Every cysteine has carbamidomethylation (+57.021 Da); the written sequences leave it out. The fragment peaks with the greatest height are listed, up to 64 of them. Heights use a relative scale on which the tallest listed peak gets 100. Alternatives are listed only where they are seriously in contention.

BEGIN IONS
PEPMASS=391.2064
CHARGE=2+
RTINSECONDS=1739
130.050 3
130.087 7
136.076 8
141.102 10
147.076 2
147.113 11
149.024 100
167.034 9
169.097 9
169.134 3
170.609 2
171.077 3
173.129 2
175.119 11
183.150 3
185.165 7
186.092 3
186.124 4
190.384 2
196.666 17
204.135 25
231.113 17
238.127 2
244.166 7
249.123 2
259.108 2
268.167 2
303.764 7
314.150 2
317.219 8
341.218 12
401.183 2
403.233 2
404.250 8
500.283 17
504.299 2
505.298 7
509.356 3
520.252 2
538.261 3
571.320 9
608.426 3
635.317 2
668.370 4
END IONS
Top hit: EFTSLGK
Probability: 0.90
Calculated monoisotopic mass: 780.4018 Da
Precursor mass error: -4.5 ppm
Share of listed intensity explained: 20%
Bond coverage: 5 of 6
Protein match: Vitamin D-binding protein (GC, F6T0P6)
Position in protein: 45-51
Neutral mass: 780.398 Da
Order taken from the database: E1-F2
Matched peaks:
* 130.087 = y1-NH3
* 147.113 = y1
* 186.124 = y2-H2O
* 204.135 = y2
* 249.123 = a2
* 259.108 = b2-H2O
* 317.219 = y3
* 404.250 = y4
* 505.298 = y5

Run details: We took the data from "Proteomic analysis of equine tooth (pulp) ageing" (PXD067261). Species of origin: Equus caballus. Sample details: material: dental pulp of cheek tooth; extract: guanidine hydrochloride extract. Digestion protease: trypsin. Acquisition instrument: Q Exactive HF.